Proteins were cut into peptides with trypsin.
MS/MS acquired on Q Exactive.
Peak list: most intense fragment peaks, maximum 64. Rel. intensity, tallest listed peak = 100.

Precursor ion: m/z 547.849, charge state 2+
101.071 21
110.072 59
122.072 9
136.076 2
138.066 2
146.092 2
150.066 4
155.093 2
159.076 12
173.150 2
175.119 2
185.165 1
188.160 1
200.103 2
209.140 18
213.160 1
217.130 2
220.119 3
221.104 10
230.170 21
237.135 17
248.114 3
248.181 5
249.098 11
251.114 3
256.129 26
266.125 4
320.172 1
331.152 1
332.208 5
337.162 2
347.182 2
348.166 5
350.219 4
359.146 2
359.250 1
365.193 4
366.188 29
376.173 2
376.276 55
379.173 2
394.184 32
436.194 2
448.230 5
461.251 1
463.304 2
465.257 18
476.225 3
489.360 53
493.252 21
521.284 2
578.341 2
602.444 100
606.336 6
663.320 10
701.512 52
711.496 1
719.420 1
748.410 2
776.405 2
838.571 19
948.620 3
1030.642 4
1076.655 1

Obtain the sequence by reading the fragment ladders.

With a charge of 2+, the precursor at m/z 547.849 amounts to 1093.683 Da as a neutral molecule.

Beginning at water plus a proton (19.018), read the y ions from the C-terminus:
y1 376.276: +357.258 = K(+229.16)
y2 489.360: +113.084 = L/I
y3 602.444: +113.084 = L/I
y4 701.512: +99.068 = V
y5 838.571: +137.059 = H
From the final y ion to the whole peptide (MH+): 256.12 = perhaps Q + Q

b ladder, starting at 1.007 for a proton, read from the N-terminus:
b? 394.184: +393.177 = an open gap
b? 493.252: +99.068 = V
b? 606.336: +113.084 = L/I
b? 719.420: +113.084 = L/I
(MH+ - H2O) less the final b ion: 357.26 = K(+229.16)

So far the sequence reads <256.12>HVLLK[TMT6plex], with masses in place of the unread parts. L is written for L/I.

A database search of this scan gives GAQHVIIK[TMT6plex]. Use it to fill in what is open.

The gap of 256.12 is GAQ, calculated 256.117.
Calculated mass 1093.681 Da; observed 1093.683 Da.

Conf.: confident
Peak identities: 101.071 (a2) | 110.072 (H immonium) | 185.165 (internal VI-CO) | 200.103 (internal AQ) | 209.140 (internal HV-CO) | 213.160 (internal VI) | 230.170 (intact tag) | 237.135 (internal HV) | 266.125 (internal QH) | 337.162 (internal AQH) | 350.219 (internal HVI) | 359.250 (y1-NH3) | 365.193 (internal QHV) | 366.188 (a4) | 376.173 (b4-H2O) | 376.276 (y1) | 394.184 (b4) | 463.304 (internal HVII) | 465.257 (a5) | 476.225 (b5-NH3) | 489.360 (y2) | 493.252 (b5) | 578.341 (a6) | 602.444 (y3) | 606.336 (b6) | 701.512 (y4) | 719.420 (b7) | 838.571 (y5)